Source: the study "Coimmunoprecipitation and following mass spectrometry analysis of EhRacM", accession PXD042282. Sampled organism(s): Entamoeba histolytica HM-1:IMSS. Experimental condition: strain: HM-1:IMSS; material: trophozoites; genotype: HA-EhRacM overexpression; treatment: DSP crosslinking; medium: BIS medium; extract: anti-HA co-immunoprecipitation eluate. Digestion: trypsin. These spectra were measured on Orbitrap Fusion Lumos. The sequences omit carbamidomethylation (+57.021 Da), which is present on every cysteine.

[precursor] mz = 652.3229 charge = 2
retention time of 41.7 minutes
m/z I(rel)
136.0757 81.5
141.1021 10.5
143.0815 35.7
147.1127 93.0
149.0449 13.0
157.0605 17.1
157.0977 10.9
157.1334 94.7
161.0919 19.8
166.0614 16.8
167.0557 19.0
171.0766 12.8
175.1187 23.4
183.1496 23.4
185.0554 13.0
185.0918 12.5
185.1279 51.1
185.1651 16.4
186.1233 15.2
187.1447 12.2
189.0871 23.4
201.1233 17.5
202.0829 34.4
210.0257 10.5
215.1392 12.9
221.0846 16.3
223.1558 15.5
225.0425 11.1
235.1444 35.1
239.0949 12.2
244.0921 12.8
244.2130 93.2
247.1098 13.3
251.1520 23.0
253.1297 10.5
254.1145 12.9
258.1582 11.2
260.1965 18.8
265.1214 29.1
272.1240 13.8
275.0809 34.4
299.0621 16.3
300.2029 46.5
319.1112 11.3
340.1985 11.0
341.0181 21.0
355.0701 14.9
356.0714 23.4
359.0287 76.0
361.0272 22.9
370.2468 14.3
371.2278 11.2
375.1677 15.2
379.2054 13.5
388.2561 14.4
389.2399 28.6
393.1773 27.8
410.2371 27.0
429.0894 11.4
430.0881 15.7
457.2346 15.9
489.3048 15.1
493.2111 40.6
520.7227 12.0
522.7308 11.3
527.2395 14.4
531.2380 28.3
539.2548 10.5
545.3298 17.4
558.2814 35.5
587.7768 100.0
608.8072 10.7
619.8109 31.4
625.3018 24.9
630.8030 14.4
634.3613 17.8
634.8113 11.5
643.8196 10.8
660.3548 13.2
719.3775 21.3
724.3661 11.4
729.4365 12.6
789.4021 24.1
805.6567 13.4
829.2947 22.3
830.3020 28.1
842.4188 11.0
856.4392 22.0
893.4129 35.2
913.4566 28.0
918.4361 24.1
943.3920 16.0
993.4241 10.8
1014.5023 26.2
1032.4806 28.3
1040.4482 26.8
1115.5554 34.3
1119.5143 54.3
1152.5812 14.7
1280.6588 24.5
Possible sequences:
#1 ALSNEDEGVLEK [strong]
#2 ALSNEDEGVELK [very weak]
PTMs: none | Molecular formula: C54H90N14O23 | Theoretical neutral mass: 1302.6303 Da | Explained intensity: 18% | Backbone bonds with an ion: 7 of 11 | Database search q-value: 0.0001 | Protein: Uncharacterized protein (EHI_068510, C4LU42) | Location: 242-253 | Observed mass: 1302.631 Da | Stretches of unproven order: A1-L2, D6-E7, G8-V9, L10-E11
Fragment matches, taking the likeliest candidate: y1 at 147.1127; a2 at 157.1334; b2 at 185.1279; y3-H2O at 371.2278; y3 at 389.2399; y5 at 545.3298; y7 at 789.4021; y8 at 918.4361; y9 at 1032.4806; y10 at 1119.5143